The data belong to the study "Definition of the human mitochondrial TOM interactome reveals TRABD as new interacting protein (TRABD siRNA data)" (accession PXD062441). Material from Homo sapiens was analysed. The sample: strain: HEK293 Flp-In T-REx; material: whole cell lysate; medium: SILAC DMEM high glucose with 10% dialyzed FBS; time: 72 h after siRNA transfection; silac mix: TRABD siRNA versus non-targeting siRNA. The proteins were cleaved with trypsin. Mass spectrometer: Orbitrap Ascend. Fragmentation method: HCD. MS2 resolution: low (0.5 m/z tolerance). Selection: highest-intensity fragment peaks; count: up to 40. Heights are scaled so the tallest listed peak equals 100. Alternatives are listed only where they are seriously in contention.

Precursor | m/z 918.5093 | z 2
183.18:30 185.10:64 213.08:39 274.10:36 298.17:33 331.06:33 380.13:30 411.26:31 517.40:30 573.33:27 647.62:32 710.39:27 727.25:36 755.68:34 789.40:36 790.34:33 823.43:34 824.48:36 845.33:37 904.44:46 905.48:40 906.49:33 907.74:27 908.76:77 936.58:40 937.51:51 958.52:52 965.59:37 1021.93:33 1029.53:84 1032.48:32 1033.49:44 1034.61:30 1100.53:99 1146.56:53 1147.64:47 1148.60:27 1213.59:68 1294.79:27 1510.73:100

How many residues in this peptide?
A total of 16 residues.

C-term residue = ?
Residue: arginine (R).

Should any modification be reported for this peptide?
Yes: a heavy SILAC label on R16.

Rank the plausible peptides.
LVLPSLLAALEEESWR(+10) (near certain)

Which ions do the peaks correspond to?
1510.73 y13; 1100.53 y9; 1029.53 y8; 1213.59 y10; 185.10 y1 or a2; 958.52 y7; 213.08 b2; 845.33 y6; 298.17 a3